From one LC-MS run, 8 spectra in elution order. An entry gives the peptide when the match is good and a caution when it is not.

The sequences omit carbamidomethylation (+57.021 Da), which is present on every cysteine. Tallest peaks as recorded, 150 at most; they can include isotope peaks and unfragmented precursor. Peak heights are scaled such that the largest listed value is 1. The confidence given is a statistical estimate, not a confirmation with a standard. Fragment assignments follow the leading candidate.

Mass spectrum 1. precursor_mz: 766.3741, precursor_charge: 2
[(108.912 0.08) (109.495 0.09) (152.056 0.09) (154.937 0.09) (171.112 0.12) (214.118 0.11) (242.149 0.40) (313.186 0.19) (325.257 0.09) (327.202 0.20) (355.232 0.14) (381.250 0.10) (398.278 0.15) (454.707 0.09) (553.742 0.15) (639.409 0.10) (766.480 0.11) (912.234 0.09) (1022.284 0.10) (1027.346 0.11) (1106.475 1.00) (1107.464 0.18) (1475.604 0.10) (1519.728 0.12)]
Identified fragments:
b2	171.112
internal AAA	214.118
b3	242.149
b4	313.186
internal AAAL	327.202
y11++	553.742
y11	1106.475
Call: VAAALPGMESAQDSGK
Assignment confidence: strong, 90%

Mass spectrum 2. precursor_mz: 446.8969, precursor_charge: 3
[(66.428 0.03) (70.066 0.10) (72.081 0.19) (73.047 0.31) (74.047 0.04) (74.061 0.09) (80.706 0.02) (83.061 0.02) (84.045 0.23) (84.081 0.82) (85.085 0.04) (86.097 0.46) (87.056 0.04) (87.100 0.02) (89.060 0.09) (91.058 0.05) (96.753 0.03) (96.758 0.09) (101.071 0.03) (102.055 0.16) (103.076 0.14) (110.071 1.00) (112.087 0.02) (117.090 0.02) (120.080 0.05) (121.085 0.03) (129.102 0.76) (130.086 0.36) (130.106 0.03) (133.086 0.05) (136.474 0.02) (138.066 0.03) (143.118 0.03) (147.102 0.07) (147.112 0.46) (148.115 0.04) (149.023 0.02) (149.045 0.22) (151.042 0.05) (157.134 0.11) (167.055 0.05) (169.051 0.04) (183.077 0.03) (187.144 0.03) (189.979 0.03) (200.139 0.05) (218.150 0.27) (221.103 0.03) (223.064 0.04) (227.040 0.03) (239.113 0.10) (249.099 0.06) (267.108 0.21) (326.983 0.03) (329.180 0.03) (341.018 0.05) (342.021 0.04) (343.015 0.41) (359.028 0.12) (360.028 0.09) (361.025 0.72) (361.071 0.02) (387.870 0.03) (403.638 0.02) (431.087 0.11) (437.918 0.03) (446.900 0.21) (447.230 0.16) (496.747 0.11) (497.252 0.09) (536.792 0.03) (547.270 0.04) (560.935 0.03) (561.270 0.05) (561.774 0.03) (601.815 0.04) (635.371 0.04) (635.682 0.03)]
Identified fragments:
y1++	74.061
Imm-E-H2O	84.045
Imm-K-NH3	84.081
Imm-K-NH3 isotope	85.085
Imm-L/I	86.097
Imm-L/I isotope	87.100
Imm-Q	101.071
Imm-E	102.055
Imm-H	110.071
Imm-R-NH3	112.087
y1-H2O	129.102
y1-NH3	130.086
y1-H2O isotope	130.106
y1	147.112
y1 isotope	148.115
y2-H2O	200.139
y2	218.150
a2	239.113
b2-H2O	249.099
b2	267.108
y3-H2O	329.180
b8++	496.747
b8++ isotope	497.252
y9++	536.792
b9++	561.270
b9++ isotope	561.774
Call: HEAQRLEQEAK
Assignment confidence: strong, 90%

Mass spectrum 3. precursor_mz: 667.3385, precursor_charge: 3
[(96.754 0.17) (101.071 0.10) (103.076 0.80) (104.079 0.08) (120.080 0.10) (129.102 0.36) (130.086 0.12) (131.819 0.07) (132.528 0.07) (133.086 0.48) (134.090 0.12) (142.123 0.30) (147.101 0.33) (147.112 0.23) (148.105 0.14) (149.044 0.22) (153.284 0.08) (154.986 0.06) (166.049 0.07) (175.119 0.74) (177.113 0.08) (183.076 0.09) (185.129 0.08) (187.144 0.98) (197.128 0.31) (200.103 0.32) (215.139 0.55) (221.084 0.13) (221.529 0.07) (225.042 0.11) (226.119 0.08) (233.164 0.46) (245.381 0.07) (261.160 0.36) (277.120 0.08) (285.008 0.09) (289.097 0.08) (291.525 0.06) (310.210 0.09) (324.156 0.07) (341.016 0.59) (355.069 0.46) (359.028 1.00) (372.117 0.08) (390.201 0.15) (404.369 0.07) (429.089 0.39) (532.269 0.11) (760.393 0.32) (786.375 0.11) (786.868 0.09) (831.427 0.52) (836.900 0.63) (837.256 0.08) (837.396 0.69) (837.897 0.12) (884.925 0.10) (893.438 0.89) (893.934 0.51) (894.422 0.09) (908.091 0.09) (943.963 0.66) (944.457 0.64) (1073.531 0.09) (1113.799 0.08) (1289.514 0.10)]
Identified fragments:
Imm-Q	101.071
y1	175.119
a2	187.144
b2-H2O	197.128
b2	215.139
b3-H2O	310.210
y5++	324.156
y4	532.269
y13++	786.375
y14++	836.900
y14++ isotope	837.396
y14++ 2nd isotope	837.897
y15-NH3++	884.925
y15++	893.438
y15++ isotope	893.934
y16++	943.963
y16++ isotope	944.457
Call: ITITNDQNRLSPDEIDR
Assignment confidence: strong, 90%

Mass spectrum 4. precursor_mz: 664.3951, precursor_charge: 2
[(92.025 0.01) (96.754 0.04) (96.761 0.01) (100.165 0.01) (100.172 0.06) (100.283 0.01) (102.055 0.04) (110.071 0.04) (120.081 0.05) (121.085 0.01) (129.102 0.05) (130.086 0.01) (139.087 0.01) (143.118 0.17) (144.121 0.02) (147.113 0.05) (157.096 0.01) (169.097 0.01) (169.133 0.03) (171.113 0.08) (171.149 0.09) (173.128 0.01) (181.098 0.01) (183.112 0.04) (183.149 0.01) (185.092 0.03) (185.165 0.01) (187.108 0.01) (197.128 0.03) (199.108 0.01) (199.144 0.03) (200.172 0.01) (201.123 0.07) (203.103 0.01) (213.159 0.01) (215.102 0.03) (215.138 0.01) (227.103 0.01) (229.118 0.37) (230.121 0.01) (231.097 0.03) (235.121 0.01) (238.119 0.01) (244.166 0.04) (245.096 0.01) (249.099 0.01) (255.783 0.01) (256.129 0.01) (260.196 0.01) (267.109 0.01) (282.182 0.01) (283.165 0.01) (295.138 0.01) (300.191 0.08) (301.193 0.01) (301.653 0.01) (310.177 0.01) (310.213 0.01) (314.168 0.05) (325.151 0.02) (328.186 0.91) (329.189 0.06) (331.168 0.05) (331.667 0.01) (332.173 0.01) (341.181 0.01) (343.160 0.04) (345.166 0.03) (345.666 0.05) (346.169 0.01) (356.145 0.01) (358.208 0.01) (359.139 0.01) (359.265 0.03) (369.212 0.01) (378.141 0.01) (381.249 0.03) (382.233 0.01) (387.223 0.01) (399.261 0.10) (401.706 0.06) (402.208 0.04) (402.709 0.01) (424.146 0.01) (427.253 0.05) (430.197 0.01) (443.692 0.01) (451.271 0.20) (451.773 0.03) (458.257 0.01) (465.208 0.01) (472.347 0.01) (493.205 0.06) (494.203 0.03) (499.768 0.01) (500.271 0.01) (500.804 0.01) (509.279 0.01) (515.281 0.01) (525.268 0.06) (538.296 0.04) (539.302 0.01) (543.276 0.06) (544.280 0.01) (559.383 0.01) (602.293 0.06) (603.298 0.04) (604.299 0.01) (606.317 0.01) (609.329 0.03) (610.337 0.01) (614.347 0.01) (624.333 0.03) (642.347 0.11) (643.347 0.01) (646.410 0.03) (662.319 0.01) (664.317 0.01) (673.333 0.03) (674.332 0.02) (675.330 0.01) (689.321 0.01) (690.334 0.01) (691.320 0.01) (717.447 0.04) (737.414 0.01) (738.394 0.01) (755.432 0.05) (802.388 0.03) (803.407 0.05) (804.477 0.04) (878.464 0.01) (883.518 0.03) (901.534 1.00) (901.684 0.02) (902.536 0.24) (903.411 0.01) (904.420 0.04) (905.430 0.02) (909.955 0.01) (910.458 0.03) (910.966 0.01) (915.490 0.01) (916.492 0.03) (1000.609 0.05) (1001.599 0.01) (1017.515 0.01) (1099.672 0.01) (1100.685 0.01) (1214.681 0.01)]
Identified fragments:
y1-H2O	129.102
y1-NH3	130.086
y1	147.113
internal PS-CO	157.096
internal VP-CO	169.133
internal VV-CO	171.149
internal PS	185.092
internal LV-CO	185.165
internal DV-CO	187.108
internal VP	197.128
internal VV	199.144
a2	201.123
internal LV	213.159
internal DV	215.102
b2	229.118
b2 isotope	230.121
internal PSA-H2O	238.119
internal PSA	256.129
y2	260.196
a3	300.191
a3 isotope	301.193
b3-H2O	310.177
internal DVV	314.168
b3	328.186
b3 isotope	329.189
internal PSAS	343.160
y3	359.265
internal SSLV	387.223
a4	399.261
b4	427.253
y9++	451.271
y9++ isotope	451.773
y4	472.347
y10++	500.804
internal PSASSL	543.276
internal PSASSL isotope	544.280
y5	559.383
y6	646.410
y7	717.447
y8	804.477
y9-H2O	883.518
y9	901.534
y9 isotope	902.536
y10	1000.609
y11	1099.672
Call: IDVVPSASSLVIK
Assignment confidence: very strong, 99%

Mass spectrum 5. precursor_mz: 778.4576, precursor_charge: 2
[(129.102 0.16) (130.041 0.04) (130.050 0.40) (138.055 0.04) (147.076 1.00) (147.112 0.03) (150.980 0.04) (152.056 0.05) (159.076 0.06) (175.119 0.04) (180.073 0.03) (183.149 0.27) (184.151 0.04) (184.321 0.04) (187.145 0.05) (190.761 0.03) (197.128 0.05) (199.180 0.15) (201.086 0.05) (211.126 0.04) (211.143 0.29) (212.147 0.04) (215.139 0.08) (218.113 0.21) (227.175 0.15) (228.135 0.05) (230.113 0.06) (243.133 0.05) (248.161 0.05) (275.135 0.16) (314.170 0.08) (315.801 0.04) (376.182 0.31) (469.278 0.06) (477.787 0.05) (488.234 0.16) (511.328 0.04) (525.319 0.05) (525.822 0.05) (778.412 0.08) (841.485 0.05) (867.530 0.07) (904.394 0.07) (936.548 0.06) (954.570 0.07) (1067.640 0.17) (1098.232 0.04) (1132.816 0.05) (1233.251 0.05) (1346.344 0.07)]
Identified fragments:
y1-NH3	130.050
y1	147.076
internal TG	159.076
internal IT-CO	187.145
internal IT-H2O	197.128
a2	199.180
y2-NH3	201.086
internal IT	215.139
y2	218.113
b2	227.175
internal NI	228.135
internal TGA	230.113
y3	275.135
y4	376.182
b9++	477.787
b10-H2O++	525.319
b10-H2O++ isotope	525.822
b8	867.530
b9-H2O	936.548
b9	954.570
b10	1067.640
Call: ILLKGDNISLITGAQ
Assignment confidence: very strong, 99%

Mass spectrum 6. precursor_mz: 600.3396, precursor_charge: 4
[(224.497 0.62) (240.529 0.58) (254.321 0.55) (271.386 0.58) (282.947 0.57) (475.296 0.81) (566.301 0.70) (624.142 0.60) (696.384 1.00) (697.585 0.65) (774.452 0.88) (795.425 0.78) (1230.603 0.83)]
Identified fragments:
y4	475.296
y10++	566.301
y12++	696.384
y7	774.452
b8	795.425
Call: LAKENAPAIVFIDEIDAIATKR
Assignment confidence: weak, 60%

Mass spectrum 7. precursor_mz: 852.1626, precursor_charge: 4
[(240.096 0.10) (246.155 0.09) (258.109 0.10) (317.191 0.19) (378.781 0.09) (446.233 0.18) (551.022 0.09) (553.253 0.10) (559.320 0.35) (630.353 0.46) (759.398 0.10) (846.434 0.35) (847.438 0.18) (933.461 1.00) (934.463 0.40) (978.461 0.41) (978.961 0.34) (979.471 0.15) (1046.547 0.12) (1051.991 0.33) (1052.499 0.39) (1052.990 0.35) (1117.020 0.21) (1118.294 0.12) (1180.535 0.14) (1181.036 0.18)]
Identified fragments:
internal EQ-H2O	240.096
y2	246.155
internal EQ	258.109
y3	317.191
y4	446.233
y5	559.320
y6	630.353
y7	759.398
y8	846.434
y8 isotope	847.438
y9	933.461
y9 isotope	934.463
b17++	978.461
b17++ isotope	978.961
b17++ 2nd isotope	979.471
y10	1046.547
b18++	1051.991
b18++ isotope	1052.499
b20++	1180.535
b20++ isotope	1181.036
Call: KANVEDFPTCIHLVSDEFEQLSSEALEAAR
Assignment confidence: strong, 90%

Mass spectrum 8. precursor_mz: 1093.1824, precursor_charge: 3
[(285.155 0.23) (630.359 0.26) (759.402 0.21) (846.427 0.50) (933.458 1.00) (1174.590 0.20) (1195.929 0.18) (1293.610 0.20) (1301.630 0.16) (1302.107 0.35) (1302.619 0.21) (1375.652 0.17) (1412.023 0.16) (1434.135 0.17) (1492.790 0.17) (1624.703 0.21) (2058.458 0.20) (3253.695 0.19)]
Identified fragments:
b3	285.155
y6	630.359
y7	759.402
y8	846.427
y9	933.458
y11	1174.590
y23++	1301.630
Call: ANVEDFPTCIHLVSDEFEQLSSEALEAAR
Assignment confidence: strong, 90%

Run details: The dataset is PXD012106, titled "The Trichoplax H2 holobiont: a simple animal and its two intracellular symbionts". Source organism: Trichoplax sp. H2. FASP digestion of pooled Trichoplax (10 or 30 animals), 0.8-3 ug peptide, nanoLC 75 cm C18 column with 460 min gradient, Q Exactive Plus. Conditions of this sample: material: whole animals. Protein digestion was performed with trypsin. The spectra were recorded with HCD fragmentation.